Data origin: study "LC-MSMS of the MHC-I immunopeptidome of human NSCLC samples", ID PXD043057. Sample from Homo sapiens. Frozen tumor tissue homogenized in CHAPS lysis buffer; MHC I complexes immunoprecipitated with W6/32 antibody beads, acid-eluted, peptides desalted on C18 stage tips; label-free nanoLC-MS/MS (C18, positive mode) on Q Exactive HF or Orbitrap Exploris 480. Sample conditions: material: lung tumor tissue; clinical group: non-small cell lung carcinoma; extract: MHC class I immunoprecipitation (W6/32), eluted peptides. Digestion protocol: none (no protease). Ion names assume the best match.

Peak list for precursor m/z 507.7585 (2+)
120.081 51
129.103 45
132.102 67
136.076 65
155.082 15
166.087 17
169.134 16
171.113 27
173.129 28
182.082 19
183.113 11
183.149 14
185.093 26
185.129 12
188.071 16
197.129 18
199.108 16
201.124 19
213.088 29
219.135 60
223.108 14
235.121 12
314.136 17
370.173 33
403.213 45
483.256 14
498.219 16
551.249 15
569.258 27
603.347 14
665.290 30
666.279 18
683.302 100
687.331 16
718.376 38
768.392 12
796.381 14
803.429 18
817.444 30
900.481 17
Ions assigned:
ion	m/z
y1 +L	132.102
y2 +S	219.135
b2 +TP	199.108
b3 +D	314.136
b5 +PS	498.219
b6 +A	569.258
b7 +N	683.302
b8 +I	796.381
y2-H2O	201.124
b6-H2O	551.249
b7-H2O	665.290
b7-NH3	666.279
a2	171.113
a8	768.392
internal PSAN	370.173
internal PSANI	483.256
ID: TPDPSANISL (0.99)
Chemical formula: C43H71N11O17; Mass error: -0.5 ppm; Intensity explained: 45%; Backbone bonds with an ion: 7 of 9; From protein: Poly [ADP-ribose] polymerase 1 (PARP1, P09874); Location: 955-964; Taxon: Homo sapiens; Order not fixed by the main ion series: T1-P2, P4-S5